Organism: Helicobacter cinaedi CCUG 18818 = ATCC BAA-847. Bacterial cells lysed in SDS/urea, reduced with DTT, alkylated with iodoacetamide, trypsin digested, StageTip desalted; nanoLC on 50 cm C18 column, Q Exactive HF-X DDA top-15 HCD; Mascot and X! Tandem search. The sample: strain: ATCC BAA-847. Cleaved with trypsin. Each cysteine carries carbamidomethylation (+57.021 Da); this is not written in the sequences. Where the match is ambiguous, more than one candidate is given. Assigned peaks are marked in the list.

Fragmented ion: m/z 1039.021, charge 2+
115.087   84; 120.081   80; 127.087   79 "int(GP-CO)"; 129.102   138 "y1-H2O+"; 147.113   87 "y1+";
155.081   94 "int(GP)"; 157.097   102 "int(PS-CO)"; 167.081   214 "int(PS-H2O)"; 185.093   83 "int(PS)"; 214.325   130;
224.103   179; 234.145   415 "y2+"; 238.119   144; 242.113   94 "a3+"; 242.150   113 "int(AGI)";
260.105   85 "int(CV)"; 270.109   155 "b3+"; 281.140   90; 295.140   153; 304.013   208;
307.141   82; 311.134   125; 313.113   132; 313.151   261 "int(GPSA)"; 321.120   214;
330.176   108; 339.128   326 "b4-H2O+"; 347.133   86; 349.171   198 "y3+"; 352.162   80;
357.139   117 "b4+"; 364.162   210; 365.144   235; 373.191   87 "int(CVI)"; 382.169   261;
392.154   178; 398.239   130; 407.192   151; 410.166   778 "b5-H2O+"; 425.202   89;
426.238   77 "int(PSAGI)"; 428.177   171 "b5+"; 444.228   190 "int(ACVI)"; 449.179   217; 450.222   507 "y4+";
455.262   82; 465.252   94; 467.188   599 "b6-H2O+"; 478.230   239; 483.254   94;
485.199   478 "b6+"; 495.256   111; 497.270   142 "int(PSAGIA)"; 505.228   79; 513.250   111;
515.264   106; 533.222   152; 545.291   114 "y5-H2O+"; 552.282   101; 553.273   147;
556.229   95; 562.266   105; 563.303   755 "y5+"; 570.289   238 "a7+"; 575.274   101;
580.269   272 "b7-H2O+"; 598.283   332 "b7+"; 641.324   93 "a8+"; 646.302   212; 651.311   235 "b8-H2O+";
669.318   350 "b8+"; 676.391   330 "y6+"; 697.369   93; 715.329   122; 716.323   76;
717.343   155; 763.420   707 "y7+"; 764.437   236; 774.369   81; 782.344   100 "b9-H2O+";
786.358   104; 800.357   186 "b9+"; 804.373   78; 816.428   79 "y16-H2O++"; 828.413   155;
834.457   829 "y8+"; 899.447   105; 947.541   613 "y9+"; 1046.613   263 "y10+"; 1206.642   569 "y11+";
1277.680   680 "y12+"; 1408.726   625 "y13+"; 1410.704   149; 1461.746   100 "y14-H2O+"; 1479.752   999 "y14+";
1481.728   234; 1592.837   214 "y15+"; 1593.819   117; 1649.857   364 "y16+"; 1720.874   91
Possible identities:
  DGPSAGIAMACVIASILTDSK: very strong, 99%
Molecular formula: C87H149N23O31S2; Monoisotopic mass: 2076.0231 Da; Matched intensity: 68%; Bonds covered: 18 of 20; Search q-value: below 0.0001; Source protein: Lon protease (lon, A0AAI8ML68); Species: Helicobacter cinaedi; Order not shown by the fragments: D1-P3